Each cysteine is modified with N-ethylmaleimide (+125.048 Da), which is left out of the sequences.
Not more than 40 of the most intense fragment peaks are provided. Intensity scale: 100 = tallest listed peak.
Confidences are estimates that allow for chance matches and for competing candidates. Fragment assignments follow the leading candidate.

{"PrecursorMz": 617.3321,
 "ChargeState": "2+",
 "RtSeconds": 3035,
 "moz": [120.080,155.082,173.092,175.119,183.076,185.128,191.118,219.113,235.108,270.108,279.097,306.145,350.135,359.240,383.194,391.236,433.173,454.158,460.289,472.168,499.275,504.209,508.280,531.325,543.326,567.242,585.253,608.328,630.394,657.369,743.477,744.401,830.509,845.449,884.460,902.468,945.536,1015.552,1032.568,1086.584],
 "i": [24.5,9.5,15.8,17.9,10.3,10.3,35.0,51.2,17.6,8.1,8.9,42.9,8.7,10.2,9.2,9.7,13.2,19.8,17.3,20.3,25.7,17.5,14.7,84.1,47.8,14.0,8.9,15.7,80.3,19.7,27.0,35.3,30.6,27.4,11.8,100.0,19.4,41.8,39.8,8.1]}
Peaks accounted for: 120.08 imm F | 175.12 y1 | 185.13 int AL | 191.12 a2 | 219.11 b2 | 359.24 y3 | 499.28 y10-18^2 | 508.28 y10^2 | 543.33 y5 | 608.33 parent-18^2 | 657.37 y6 | 744.40 y7 | 845.45 y8 | 884.46 y9-18 | 902.47 y9 | 1015.55 y10 | 1086.58 y11
Candidate: FALGTSNPSALR
Confidence: secure, 99%
Modifications: none
Error: -1.4 ppm
Share of listed intensity explained: 48%
Bonds covered: 9 of 11
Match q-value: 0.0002
Observed mass: 1232.650 Da
Looks chimeric with: EASDSLVATAIR/2 at m/z 616.83, with 460.29 y4 | 531.33 y5 | 630.39 y6 | 743.48 y7 | 830.51 y8 | 945.54 y9 | 1032.57 y10

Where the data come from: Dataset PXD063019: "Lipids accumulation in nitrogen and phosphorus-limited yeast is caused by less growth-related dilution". The study's record names Yarrowia lipolytica and Rhodotorula toruloides. Experimental condition: strain: IFO0880; material: cells; method: label-free data-dependent acquisition, Orbitrap Fusion Lumos. The protein sample was treated with trypsin for digestion. Method used for fragmentation: HCD.